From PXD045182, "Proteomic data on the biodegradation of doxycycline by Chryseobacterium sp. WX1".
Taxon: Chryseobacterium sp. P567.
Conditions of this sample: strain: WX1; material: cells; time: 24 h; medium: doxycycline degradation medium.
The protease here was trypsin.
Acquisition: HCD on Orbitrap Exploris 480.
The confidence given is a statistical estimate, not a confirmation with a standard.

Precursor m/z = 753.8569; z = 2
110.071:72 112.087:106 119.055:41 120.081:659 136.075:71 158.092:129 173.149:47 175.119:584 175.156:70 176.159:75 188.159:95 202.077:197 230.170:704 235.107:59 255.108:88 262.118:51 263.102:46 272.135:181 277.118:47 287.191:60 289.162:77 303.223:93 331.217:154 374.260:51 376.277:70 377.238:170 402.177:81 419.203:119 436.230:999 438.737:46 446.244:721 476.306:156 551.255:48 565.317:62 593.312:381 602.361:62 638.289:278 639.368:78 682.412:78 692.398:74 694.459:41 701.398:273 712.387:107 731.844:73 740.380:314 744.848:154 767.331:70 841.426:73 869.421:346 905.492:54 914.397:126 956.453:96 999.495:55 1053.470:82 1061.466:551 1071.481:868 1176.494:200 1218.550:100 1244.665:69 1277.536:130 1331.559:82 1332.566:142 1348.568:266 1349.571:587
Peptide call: [TMT6plex]-TDFFESDFNR, probability 0.99
Modified residues: a TMT 6/10/11-plex tag on the N-terminus | Formula: C65[13C]4H96N15[15N]O22 | Theoretical neutral mass: 1505.6990 Da | Backbone bonds with an ion: 9 of 9 | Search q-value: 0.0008 | Neutral mass: 1505.699 Da | Order not fixed by the main ion series: none
Identified fragments: {"436.230": "y3", "1071.481": "b7", "446.244": "b2", "230.170": "whole tag", "120.081": "immonium F", "175.119": "y1", "1061.466": "y8", "593.312": "b3", "869.421": "b5", "740.380": "b4", "638.289": "y5", "1176.494": "y9", "272.135": "y2-NH3", "331.217": "b1", "744.848": "precursor-H2O²⁺", "158.092": "y1-NH3", "914.397": "y7", "419.203": "y3-NH3", "712.387": "a4", "112.087": "immonium R-NH3", "1218.550": "b8", "956.453": "b6", "303.223": "a1", "1053.470": "b7-H2O", "289.162": "y2", "841.426": "a5", "767.331": "y6", "565.317": "a3", "235.107": "internal DF-CO", "262.118": "internal FN", "551.255": "y4", "277.118": "internal FE", "263.102": "internal DF"}